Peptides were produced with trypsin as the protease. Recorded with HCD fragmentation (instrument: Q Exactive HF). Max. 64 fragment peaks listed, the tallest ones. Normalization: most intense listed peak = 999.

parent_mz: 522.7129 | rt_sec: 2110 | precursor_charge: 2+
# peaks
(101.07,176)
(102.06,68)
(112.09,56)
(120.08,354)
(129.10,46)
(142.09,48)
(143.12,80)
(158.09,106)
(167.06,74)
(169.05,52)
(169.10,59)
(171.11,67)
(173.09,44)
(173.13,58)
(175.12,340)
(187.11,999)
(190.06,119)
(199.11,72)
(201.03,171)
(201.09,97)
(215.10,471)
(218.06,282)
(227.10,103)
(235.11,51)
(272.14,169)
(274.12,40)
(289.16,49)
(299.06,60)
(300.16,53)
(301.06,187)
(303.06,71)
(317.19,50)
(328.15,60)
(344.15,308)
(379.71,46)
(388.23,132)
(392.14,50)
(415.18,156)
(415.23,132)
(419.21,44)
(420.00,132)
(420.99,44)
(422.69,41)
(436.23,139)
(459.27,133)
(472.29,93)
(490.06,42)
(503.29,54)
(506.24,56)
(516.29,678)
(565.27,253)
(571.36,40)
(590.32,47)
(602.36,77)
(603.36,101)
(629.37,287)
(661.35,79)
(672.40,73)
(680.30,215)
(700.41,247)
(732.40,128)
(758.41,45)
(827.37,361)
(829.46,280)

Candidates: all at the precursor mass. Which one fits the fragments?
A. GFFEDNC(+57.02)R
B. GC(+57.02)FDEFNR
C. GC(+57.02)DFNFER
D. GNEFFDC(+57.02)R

B, namely GC(+57.02)FDEFNR. b and y ions matched in the spectrum: 1 for A, 7 for B, 4 for C and 1 for D.

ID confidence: near certain, 99%
Fragment assignments:
- 102.06: immonium E
- 112.09: immonium R-NH3
- 120.08: immonium F
- 158.09: y1-NH3
- 175.12: y1
- 190.06: a2
- 218.06: b2
- 272.14: y2-NH3
- 289.16: y2
- 392.14: int. FDE
- 419.21: y3-NH3
- 436.23: y3
- 565.27: y4
- 680.30: y5
- 827.37: y6